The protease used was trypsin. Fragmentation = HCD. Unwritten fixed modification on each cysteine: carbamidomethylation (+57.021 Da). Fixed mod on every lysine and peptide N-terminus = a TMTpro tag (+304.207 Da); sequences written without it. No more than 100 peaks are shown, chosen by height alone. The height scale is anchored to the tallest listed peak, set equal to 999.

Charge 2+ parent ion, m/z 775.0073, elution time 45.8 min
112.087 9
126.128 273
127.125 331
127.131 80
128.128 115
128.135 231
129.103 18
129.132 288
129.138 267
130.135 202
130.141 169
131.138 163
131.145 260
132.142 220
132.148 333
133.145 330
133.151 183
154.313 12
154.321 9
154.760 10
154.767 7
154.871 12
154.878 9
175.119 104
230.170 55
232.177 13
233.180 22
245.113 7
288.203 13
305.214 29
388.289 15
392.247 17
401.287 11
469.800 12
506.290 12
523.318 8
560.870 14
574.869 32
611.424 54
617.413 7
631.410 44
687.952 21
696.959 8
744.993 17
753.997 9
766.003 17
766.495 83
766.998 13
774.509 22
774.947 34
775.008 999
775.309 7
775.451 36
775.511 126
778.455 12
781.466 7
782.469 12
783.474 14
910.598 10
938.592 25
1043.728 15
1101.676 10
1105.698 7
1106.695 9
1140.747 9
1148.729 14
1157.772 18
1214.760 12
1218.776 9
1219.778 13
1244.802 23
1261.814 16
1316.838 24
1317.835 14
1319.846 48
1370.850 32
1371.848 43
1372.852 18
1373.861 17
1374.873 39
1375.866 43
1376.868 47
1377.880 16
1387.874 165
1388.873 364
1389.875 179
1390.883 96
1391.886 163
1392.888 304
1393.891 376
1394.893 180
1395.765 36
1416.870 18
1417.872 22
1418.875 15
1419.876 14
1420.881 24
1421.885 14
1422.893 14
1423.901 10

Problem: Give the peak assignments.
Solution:
175.119 → y1 +R
288.203 → y2 +L
401.287 → y3 +I
611.424 → y5 +PI
1043.728 → y6 +K
1157.772 → y7 +N
392.247 → b1 +S
506.290 → b2 +N
938.592 → b3 +K
1148.729 → b5 +PI
574.869 → b5²⁺
1261.814 → b6 +I
631.410 → b6²⁺
687.952 → b7²⁺ +L
1140.747 → y7-NH3
910.598 → a3
766.003 → precursor-H2O²⁺
766.495 → precursor-NH3²⁺
775.008 → precursor²⁺
112.087 → immonium R-NH3
305.214 → intact tag
126.128 → reporter ion
127.125 → reporter ion
127.131 → reporter ion
128.128 → reporter ion
128.135 → reporter ion
129.132 → reporter ion
129.138 → reporter ion
130.135 → reporter ion
130.141 → reporter ion
131.138 → reporter ion
131.145 → reporter ion
132.142 → reporter ion
132.148 → reporter ion
133.145 → reporter ion
133.151 → reporter ion
766.998 → precursor-NH3²⁺ isotope
775.511 → precursor²⁺ isotope

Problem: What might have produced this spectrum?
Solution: SNKPIILR [98%]